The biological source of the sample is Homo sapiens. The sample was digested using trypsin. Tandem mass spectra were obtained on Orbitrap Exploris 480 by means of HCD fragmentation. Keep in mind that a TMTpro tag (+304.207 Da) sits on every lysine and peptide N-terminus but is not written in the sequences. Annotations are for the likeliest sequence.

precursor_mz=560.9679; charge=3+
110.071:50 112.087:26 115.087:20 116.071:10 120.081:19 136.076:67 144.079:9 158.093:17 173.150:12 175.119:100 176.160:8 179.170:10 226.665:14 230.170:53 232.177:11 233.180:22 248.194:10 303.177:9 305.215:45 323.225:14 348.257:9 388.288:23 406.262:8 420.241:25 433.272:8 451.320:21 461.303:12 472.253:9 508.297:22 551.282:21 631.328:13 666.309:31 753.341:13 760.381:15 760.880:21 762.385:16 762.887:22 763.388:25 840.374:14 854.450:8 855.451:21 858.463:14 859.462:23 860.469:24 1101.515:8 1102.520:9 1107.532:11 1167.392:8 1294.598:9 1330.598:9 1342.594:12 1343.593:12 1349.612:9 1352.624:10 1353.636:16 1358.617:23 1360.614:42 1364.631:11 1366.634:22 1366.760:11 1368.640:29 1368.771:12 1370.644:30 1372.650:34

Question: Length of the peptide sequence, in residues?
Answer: It contains 9 residues.

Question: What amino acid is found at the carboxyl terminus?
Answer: Arginine (R)

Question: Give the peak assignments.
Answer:
* 175.119 = y1 +R
* 508.297 = y6(2+)
* 631.328 = y8(2+) +MD
* 420.241 = b1 +D
* 551.282 = b2 +M
* 666.309 = b3 +D
* 753.341 = b4 +S
* 840.374 = b5 +S
* 158.093 = y1-NH3
* 112.087 = R-NH3 immonium
* 136.076 = Y immonium
* 305.215 = tag ion

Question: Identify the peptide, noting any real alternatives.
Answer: DMDSSYAKR (99%)

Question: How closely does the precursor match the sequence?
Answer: Calculated m/z: 560.9672; error: +1.2 ppm.